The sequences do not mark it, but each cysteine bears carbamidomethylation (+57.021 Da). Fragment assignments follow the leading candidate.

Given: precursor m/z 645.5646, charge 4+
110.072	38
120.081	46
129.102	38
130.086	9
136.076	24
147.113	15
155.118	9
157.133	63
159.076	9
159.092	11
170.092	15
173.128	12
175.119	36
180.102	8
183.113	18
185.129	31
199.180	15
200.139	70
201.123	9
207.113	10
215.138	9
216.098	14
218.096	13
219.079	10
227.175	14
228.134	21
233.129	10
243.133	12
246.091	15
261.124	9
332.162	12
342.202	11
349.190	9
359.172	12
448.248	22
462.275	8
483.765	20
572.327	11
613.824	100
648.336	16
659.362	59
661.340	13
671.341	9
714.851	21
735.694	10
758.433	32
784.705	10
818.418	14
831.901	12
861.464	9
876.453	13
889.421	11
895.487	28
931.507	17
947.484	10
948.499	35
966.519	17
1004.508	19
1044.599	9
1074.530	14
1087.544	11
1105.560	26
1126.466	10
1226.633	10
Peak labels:
m/z 175.119: y1
m/z 572.327: y4
m/z 659.362: y5
m/z 758.433: y6
m/z 895.487: y7
m/z 448.248: y7^2+
m/z 966.519: y8
m/z 483.765: y8^2+
m/z 1226.633: y10
m/z 613.824: y10^2+
m/z 671.341: y11^2+
m/z 714.851: y12^2+
m/z 831.901: y14^2+
m/z 889.421: y15^2+
m/z 735.694: y19^3+
m/z 784.705: y20^3+
m/z 228.134: b2
m/z 948.499: y8-H2O
m/z 1087.544: b10-CH4SO
m/z 200.139: a2
m/z 157.133: AL-CO internal
m/z 185.129: AL internal
m/z 219.079: M(+15.99)A internal
m/z 233.129: LM(+15.99)-CO internal
m/z 261.124: LM(+15.99) internal
m/z 332.162: LM(+15.99)A internal
m/z 110.072: Imm-H
m/z 120.081: Imm-F
m/z 136.076: Imm-Y
Possible peptides:
1. NLM(+15.99)ALDKDSFSDPYAHVSFLHR [confident]
Mods: oxidation on M3; Formula: C115H171N31O35S; Explained intensity: 63%; Bond coverage: 13 of 21; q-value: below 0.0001; Species: Mus musculus; Observed mass: 2578.229 Da

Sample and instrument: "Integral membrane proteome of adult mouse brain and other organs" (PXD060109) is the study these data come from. Source species: Mus musculus. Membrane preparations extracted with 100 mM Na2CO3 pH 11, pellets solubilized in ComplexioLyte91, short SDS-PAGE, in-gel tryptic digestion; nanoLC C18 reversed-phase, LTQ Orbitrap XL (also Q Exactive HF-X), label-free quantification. The sample: genotype: wild type; material: spleen; extract: integral membrane fraction (carbonate-extracted); time: adult. Digest: trypsin.